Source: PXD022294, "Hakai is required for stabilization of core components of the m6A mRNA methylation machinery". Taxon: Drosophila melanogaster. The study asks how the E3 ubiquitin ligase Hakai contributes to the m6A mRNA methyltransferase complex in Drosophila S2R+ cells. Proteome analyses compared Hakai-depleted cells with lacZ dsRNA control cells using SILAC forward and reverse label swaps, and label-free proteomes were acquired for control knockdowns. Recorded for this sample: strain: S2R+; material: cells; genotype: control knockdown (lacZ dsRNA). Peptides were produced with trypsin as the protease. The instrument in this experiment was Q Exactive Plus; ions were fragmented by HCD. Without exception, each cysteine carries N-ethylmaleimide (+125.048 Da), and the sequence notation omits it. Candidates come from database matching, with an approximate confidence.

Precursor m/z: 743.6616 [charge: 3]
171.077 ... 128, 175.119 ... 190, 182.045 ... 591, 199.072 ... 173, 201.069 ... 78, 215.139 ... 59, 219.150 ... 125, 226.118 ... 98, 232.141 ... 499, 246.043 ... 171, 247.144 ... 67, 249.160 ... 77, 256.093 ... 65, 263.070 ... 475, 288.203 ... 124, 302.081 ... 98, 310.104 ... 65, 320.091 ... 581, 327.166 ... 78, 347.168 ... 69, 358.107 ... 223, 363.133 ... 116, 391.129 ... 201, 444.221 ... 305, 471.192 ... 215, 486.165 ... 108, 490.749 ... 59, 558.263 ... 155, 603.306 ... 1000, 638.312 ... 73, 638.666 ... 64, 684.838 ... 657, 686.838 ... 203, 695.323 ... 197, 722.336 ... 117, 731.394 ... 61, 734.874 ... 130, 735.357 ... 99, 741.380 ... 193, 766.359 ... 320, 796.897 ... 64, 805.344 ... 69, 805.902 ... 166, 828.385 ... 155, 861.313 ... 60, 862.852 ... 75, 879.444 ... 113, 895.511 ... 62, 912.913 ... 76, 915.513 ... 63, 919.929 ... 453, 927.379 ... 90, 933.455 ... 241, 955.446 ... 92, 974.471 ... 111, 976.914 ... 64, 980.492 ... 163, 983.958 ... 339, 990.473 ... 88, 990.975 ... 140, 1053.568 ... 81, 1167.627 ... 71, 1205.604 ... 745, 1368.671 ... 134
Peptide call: DM[Oxidation]GACEIYPQTIAHNPN[Deamidated]GR - almost certain, 99%
Modifications: oxidation on M2 and deamidation on N17; Elemental formula: C93H141N27O33S2; Mass error: +0.1 ppm; Intensity explained: 70%; Protein match: Coatomer subunit beta' (beta'COP, O62621); Location: 349-367; Observed mass: 2227.963 Da
What each peak is:
175.119 y1
199.072 b2-CH4SO
215.139 internal TI
226.118 internal PQ
232.141 y2
256.093 b3-CH4SO
263.070 b2
302.081 b3-H2O
320.091 b3
327.166 internal PQT
347.168 y3
358.107 internal CE
363.133 a4
391.129 b4
444.221 y4
471.192 internal CEI
486.165 internal GACE
490.749 y9++
558.263 y5
603.306 y11++
684.838 y12++
695.323 y6
741.380 y13++
766.359 y7
796.897 y14-H2O++
805.902 y14++
861.313 b7
879.444 y8
919.929 y15++
955.446 y16++
980.492 y9
983.958 y17++
1205.604 y11
1368.671 y12